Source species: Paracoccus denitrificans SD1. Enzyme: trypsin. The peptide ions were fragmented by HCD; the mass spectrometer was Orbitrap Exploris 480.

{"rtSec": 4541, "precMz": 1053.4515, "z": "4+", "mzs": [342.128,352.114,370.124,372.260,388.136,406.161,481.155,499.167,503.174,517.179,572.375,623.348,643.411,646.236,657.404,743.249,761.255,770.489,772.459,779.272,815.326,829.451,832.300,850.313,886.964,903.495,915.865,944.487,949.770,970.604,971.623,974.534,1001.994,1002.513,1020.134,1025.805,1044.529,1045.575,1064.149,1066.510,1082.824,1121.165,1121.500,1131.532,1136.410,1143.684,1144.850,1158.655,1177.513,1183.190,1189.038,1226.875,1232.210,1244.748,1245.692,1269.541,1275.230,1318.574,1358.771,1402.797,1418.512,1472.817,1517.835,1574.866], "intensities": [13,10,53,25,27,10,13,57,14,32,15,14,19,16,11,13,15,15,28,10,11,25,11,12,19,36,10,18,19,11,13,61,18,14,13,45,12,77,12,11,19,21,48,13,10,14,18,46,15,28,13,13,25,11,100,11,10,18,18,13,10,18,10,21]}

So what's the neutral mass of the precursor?
First m/z − 1.00728, then × 4: 4209.777 Da.

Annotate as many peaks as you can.
372.260 y3 +KPK, 572.375 y5 +SL, 643.411 y6 +A, 772.459 y7 +E, 903.495 y8 +M, 974.534 y9 +A, 1045.575 y10 +A, 1158.655 y11 +L, 1245.692 y12 +S, 623.348 y12++, 1358.771 y13 +L, 1472.817 y14 +N, 829.451 y16++ +GQ, 886.964 y17++ +D, 944.487 y18++ +D, 1001.994 y19++ +D, 1066.510 y20++ +E, 949.770 y26+++, 1025.805 y28+++ +PM, 1082.824 y30+++ +GN, 1121.165 y31+++ +D, 1144.850 y32+++ +A, 1183.190 y33+++ +D, 1232.210 y34+++ +F, 1275.230 y35+++ +E, 388.136 b3 +EEE, 517.179 b4 +E, 779.272 b6 +FD, 850.313 b7 +A, 1136.410 b10 +DGN, 370.124 b3-H2O, 499.167 b4-H2O, 646.236 b5-H2O, 761.255 b6-H2O, 832.300 b7-H2O, 1418.512 b25-NH3++, 406.161 int. EEF, 1121.500 y31+++ M+1

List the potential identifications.
1) EEEEFDADGNPMGREEDEEDDDGQNLSLAAMEASLKPK | very strong

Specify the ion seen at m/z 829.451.
The ion y16++ gives the peak at m/z 829.451; it corresponds to the last 16 residues (GQNLSLAAMEASLKPK), charge 2+.

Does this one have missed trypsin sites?
The chain stayed uncut after R14, which makes 1.

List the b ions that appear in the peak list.
b3, b4, b6, b7 and b10.

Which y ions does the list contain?
y3, y5, y6, y7, y8, y9, y10, y11, y12, y13, y14, y16, y17, y18, y19, y20, y26, y28, y30, y31, y32, y33, y34 and y35.